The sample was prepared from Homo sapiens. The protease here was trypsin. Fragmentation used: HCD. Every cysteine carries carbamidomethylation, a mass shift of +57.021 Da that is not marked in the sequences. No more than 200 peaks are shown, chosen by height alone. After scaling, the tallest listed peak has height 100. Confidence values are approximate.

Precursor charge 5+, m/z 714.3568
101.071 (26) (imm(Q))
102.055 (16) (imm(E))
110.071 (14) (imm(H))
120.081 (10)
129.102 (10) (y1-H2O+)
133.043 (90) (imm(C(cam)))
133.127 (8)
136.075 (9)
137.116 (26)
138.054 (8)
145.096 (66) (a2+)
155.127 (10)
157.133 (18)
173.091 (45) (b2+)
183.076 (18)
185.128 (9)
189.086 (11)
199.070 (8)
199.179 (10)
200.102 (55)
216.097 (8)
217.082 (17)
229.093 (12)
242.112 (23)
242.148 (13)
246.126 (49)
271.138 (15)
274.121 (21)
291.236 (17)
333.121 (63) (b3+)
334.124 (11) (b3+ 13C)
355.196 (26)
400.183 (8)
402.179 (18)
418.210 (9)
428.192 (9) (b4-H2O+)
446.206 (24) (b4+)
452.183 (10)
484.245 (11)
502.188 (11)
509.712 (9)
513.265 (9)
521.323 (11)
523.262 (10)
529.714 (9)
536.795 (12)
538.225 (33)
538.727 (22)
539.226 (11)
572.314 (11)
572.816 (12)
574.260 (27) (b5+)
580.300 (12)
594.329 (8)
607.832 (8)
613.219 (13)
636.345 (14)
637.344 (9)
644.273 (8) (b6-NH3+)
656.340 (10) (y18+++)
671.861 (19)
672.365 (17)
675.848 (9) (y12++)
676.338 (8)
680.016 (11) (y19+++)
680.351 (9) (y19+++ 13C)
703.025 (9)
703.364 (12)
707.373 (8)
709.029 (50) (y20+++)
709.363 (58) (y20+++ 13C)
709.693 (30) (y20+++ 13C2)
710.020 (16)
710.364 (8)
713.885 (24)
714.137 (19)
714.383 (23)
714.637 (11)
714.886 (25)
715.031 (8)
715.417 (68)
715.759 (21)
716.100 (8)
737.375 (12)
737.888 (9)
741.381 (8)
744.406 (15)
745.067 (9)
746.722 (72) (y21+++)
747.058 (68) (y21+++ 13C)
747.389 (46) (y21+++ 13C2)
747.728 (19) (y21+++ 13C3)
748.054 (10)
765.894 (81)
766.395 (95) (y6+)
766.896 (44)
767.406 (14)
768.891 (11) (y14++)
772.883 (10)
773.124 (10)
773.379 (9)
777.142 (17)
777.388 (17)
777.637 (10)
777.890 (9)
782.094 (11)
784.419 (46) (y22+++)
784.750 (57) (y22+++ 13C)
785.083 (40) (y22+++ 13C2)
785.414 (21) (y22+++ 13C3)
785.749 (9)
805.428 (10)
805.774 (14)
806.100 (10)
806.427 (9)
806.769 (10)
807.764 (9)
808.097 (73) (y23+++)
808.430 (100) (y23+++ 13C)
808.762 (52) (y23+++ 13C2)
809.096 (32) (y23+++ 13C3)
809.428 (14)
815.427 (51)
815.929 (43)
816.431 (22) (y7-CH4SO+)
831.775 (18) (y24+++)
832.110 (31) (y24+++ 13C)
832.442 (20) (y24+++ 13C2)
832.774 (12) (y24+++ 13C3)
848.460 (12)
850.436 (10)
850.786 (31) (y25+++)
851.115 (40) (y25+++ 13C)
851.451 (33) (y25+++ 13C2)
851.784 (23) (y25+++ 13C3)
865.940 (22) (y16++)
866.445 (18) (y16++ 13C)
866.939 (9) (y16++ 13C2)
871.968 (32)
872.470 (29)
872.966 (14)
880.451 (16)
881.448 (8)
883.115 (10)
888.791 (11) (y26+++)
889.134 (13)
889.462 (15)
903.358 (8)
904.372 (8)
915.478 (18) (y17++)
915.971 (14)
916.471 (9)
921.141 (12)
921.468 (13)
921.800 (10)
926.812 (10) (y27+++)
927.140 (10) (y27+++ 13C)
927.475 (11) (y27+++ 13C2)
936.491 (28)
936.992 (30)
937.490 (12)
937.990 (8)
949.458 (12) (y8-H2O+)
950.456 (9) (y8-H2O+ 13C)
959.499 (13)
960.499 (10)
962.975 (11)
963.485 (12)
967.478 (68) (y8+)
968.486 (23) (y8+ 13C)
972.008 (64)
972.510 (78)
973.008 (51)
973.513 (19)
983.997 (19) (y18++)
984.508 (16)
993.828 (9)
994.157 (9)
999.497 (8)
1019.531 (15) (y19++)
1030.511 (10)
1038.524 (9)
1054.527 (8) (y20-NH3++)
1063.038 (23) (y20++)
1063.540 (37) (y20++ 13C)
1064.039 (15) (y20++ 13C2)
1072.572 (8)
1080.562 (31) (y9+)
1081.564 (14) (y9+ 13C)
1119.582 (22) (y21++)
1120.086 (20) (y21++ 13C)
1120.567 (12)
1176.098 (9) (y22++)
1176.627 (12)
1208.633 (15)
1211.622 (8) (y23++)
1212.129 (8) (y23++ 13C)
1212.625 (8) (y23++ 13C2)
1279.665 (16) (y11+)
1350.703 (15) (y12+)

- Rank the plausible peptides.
  TACIQSENNGAALLSAHVGHSVAAQISNNM[Oxidation]TEKK (fairly confident, 90%)

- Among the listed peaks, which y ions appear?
  y6, y8, y9, y11, y12, y14, y16, y17, y18, y19, y20, y21, y22, y23, y24, y25, y26 and y27.

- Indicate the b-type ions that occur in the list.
  b2, b3, b4 and b5.